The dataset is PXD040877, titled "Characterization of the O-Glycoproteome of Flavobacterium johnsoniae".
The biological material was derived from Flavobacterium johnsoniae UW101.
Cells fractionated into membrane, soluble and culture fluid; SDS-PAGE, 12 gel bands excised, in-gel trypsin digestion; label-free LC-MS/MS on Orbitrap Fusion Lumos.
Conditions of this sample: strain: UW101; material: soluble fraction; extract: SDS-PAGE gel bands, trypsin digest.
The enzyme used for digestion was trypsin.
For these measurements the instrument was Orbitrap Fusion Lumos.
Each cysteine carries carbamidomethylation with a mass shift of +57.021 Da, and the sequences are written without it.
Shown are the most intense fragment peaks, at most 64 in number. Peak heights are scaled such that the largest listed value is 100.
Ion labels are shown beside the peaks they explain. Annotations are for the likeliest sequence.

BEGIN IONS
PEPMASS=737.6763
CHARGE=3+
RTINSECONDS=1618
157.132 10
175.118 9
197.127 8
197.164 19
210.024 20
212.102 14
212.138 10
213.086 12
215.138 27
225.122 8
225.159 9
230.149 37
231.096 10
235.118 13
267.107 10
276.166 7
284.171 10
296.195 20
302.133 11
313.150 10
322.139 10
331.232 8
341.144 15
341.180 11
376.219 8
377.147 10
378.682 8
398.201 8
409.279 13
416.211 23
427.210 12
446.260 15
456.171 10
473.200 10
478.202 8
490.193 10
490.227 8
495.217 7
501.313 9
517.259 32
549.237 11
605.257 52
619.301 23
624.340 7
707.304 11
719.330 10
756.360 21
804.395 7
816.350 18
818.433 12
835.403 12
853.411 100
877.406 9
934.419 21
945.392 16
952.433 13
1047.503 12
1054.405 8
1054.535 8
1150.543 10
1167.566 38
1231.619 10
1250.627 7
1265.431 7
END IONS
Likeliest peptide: unassigned